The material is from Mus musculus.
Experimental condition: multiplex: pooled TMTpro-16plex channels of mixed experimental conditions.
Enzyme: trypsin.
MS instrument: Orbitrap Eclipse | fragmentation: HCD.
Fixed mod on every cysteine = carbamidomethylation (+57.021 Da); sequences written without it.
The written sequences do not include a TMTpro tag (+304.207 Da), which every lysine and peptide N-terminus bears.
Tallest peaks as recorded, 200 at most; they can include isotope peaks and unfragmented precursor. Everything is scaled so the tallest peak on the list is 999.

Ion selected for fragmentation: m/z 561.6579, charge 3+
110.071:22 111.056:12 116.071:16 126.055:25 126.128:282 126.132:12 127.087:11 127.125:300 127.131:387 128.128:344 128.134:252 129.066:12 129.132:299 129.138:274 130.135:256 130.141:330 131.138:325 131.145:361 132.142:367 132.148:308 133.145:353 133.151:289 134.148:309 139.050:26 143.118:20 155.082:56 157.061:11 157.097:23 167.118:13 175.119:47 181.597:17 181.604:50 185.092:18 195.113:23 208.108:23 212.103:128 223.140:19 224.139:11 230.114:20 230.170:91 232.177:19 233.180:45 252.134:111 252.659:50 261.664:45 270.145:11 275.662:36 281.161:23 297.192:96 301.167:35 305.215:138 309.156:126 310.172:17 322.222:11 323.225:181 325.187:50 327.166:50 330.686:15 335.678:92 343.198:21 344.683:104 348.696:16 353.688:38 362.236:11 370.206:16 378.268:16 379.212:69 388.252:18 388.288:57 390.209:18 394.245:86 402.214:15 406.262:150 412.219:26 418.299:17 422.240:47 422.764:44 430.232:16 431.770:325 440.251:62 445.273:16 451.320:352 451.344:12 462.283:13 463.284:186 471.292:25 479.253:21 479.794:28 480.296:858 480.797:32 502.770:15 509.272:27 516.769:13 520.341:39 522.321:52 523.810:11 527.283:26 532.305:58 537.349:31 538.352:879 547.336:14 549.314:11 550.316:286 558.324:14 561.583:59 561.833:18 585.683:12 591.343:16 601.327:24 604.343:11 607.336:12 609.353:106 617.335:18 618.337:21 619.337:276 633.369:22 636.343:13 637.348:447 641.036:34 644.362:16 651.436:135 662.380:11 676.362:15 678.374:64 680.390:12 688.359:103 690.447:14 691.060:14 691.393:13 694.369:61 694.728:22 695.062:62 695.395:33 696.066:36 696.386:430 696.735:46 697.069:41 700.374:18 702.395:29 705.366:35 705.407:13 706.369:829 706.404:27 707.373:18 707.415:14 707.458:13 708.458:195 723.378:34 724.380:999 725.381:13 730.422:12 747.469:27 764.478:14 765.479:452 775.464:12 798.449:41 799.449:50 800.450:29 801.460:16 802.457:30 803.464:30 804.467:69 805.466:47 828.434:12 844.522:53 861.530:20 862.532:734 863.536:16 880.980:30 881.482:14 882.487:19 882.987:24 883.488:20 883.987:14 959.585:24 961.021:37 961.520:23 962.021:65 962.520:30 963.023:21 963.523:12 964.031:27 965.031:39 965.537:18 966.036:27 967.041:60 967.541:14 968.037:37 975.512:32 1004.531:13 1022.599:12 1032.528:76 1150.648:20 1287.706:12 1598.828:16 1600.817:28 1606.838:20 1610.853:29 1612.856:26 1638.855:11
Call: TGSSSPPGGLSK
ID confidence: very high, 99%
Molecular formula: C60[13C]14H125N15[15N]4O24
Precursor mass error: +1.4 ppm
Taxon: Mus musculus
Measured neutral mass: 1681.952 Da
Peak labels: 126.128 (reporter ion), 126.132 (reporter ion), 127.087 (internal PG-CO), 127.125 (reporter ion), 127.131 (reporter ion), 128.128 (reporter ion), 128.134 (reporter ion), 129.132 (reporter ion), 129.138 (reporter ion), 130.135 (reporter ion), 130.141 (reporter ion), 131.138 (reporter ion), 131.145 (reporter ion), 132.142 (reporter ion), 132.148 (reporter ion), 133.145 (reporter ion), 133.151 (reporter ion), 134.148 (reporter ion), 155.082 (internal PG), 157.097 (internal SP-CO), 167.118 (internal PP-CO), 185.092 (internal SP), 195.113 (internal PP), 212.103 (internal PGG), 252.134 (internal PPG), 305.215 (intact tag), 309.156 (internal PPGG), 325.187 (internal PGGL), 378.268 (a1), 406.262 (b1), 412.219 (internal PGGLS), 422.240 (internal PPGGL), 422.764 (y6-H2O^2), 431.770 (y6^2), 445.273 (b2-H2O), 451.320 (y1), 463.284 (b2), 471.292 (y7-H2O^2), 480.296 (y7^2), 480.797 (y7^2 13C), 509.272 (internal PPGGLS), 520.341 (y2-H2O), 522.321 (a3), 523.810 (y8^2), 532.305 (b3-H2O), 538.352 (y2), 550.316 (b3), 558.324 (y9-H2O^2), 609.353 (a4), 619.337 (b4-H2O), 637.348 (b4), 651.436 (y3), 690.447 (y4-H2O), 696.386 (a5), 706.369 (b5-H2O), 707.373 (b5-H2O 13C), 708.458 (y4), 724.380 (b5), 725.381 (b5 13C), 747.469 (y5-H2O), 765.479 (y5), 844.522 (y6-H2O), 862.532 (y6), 863.536 (y6 13C), 959.585 (y7), 975.512 (b8), 1004.531 (a9), 1032.528 (b9)